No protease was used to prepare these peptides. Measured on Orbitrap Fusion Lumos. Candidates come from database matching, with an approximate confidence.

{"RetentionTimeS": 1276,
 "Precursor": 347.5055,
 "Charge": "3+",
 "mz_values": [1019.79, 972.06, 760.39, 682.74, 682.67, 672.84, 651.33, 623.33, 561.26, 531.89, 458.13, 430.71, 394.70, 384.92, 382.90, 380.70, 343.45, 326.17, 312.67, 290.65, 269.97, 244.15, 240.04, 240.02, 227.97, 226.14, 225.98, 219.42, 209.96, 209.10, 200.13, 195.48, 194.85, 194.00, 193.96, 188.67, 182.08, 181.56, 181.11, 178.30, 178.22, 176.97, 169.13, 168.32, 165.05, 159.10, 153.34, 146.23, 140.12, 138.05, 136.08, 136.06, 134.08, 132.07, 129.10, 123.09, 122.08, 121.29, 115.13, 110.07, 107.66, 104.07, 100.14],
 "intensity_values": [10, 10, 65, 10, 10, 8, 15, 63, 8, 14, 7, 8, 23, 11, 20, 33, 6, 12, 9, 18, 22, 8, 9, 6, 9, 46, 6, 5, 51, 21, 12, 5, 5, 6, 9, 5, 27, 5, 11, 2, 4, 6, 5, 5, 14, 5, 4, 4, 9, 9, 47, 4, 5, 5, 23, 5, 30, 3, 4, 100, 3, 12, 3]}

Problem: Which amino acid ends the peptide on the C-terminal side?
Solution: That is tyrosine (Y).

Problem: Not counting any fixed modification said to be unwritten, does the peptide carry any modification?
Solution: No modifications to list.

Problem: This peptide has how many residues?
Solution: 9 residues.

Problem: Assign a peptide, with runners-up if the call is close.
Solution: HANTRAHAY
ID confidence: 0.98
Other candidates: none

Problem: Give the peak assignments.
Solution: imm(H) = 110.07, imm(Y) = 136.08, a2 = 181.11, y1 = 182.08, b2 = 209.10, b5^2 = 290.65, b6^2 = 326.17, b7^2 = 394.70, a6 = 623.33, b6 = 651.33

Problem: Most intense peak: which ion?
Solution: Assignment for m/z 110.07: imm(H), i.e. the immonium ion of histidine.

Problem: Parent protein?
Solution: Transcription factor 20 (TCF20, Q9UGU0, Homo sapiens), residues 1064 to 1072.

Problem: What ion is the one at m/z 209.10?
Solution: At m/z 209.10: b2, corresponding to the first 2 residues (HA), charge 1+.